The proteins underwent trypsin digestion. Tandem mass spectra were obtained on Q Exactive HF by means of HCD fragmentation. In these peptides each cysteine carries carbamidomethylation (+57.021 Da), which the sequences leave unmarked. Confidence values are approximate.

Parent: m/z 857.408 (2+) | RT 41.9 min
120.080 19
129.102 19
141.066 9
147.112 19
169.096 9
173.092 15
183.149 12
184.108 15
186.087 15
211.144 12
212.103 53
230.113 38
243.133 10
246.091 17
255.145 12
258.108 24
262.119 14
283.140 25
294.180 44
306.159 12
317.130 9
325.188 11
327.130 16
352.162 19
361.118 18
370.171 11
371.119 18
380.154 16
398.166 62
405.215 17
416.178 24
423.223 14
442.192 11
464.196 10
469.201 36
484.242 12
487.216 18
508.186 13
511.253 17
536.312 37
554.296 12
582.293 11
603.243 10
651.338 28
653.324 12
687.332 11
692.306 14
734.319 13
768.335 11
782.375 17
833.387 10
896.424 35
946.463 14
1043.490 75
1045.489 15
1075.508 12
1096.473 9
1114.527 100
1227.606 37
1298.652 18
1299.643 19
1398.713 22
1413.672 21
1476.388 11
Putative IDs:
1. AGTADALAFNMDLEFK [very high]
Modified residues: none | Calculated mass: 1712.8080 Da | Matched intensity: 69% | Backbone bonds with an ion: 13 of 15 | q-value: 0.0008 | Neutral mass: 1712.801 Da | Order not shown by the fragments: A1-T3
Peaks accounted for: y9 1114.527; y8 1043.490; b5-H2O 398.166; b3-H2O 212.103; y2 294.180; b3 230.113; y10 1227.606; y4 536.312; b6-H2O 469.201; y7 896.424; y5 651.338; b4-H2O 283.140; internal ADA 258.108; b5 416.178; y12 1413.672; y1 147.112; imm(F) 120.080; y1-H2O 129.102; b6 487.216; internal NMD 361.118; y11 1298.652; y3-H2O 405.215; internal NM 246.091; y6 782.375; b11-H2O 1045.489; internal TA 173.092; internal FN 262.119; y3 423.223; internal FNMD 508.186; b8-H2O 653.324; b7-H2O 582.293; internal LE 243.133; internal AFNM 464.196